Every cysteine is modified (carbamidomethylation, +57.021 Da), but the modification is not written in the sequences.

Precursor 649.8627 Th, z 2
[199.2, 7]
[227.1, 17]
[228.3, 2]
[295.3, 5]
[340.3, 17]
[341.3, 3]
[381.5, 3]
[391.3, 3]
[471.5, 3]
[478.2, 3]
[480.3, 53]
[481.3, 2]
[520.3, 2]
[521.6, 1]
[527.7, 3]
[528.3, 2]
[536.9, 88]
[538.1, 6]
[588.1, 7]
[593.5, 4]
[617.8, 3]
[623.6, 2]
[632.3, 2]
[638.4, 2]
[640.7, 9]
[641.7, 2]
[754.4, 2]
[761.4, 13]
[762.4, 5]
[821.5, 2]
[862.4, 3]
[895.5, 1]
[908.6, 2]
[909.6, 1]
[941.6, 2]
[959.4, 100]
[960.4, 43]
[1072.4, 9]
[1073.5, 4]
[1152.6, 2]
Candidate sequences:
* LLLPTPWSPM(+15.99)K (99%)
Mods: oxidation on M10 | Formula: C62H99N13O15S | Theoretical neutral mass: 1297.7104 Da | Error: +0.3 ppm | Bond coverage: 8 of 10 | Precursor neutral mass: 1297.711 Da | Order not shown by the fragments: P6-W7, P9-M10
Marked peaks: 199.2 a2 | 227.1 b2 | 340.3 b3 | 391.3 y3 | 478.2 y4 | 480.3 y8^2+ | 520.3 b5-H2O | 527.7 y9-H2O^2+ | 536.9 y9^2+ | 593.5 y10^2+ | 640.7 precursor-H2O^2+ | 761.4 y6 | 762.4 y6 iso1 | 821.5 b7 | 862.4 y7 | 959.4 y8 | 960.4 y8 iso1 | 1072.4 y9 | 1073.5 y9 iso1 | 1152.6 b10

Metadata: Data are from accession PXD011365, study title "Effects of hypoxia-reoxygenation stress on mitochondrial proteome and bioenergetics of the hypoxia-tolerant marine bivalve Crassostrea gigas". Origin (species): Magallana gigas. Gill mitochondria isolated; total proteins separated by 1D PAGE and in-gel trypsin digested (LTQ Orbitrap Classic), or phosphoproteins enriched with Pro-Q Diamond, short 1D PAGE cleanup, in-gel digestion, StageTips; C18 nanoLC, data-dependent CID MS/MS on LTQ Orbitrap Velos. Conditions of this sample: material: gill mitochondria; extract: phosphoprotein-enriched mitochondrial proteins. Digestion: trypsin. Fragment tolerance: 0.5 m/z.